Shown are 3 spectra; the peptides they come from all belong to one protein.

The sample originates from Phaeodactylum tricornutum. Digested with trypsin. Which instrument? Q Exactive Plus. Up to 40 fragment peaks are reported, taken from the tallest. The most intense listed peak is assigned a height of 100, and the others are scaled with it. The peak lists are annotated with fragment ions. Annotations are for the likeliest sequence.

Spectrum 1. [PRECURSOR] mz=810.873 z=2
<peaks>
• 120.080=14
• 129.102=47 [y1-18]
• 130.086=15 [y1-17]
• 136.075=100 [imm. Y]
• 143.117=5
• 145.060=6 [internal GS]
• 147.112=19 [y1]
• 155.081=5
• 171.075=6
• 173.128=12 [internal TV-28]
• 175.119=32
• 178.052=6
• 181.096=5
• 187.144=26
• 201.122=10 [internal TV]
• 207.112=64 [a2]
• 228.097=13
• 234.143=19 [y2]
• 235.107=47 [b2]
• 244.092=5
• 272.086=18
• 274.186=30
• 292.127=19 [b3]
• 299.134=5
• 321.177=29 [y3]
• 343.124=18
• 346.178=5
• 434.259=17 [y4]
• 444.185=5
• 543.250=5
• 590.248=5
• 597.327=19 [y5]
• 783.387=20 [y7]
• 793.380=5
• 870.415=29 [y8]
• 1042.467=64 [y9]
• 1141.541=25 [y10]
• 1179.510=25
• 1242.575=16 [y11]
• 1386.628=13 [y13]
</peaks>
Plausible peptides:
1. YAGSTVD(+57.02)SGEYLSSK (prob. 90%)

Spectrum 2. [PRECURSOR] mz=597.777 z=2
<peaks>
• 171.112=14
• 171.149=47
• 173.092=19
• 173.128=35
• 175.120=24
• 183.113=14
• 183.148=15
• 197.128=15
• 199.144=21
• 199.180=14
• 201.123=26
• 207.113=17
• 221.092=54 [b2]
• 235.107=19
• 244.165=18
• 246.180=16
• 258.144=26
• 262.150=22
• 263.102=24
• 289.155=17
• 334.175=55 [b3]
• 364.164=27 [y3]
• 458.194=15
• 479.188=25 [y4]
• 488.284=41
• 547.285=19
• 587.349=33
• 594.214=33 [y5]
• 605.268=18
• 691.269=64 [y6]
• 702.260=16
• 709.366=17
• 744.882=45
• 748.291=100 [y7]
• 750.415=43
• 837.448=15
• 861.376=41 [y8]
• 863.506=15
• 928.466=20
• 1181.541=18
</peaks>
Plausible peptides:
1. YGLLGPN(+0.98)DC(+57.02)GK (prob. 98%)

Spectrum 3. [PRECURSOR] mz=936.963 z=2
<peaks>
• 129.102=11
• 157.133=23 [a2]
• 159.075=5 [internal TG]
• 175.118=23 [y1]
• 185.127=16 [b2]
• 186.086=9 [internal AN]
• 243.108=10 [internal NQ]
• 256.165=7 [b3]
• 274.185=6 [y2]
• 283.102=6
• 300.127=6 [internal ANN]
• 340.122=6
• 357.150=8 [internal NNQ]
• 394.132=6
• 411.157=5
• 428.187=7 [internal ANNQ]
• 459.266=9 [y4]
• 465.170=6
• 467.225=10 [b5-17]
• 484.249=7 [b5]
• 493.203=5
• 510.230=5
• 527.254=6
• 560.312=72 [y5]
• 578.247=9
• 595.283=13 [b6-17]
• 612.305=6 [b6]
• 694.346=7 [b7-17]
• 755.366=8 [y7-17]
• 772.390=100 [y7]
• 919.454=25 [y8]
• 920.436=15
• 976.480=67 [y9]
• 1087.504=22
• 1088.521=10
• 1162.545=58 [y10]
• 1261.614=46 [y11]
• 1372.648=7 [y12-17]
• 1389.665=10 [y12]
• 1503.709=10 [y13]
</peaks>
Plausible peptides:
1. AIANNQVE(+57.02)GFPDTGQVR (prob. 90%)

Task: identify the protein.
ABC transporter domain-containing protein (PHATRDRAFT_27838, B7G0T6).

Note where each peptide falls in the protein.
YGLLGPNDCGK (438-448), AIANNQVEGFPDTGQVR (454-470), YAGSTVDSGEYLSSK (817-831).

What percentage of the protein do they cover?
43 of the 1040 residues, or 4%.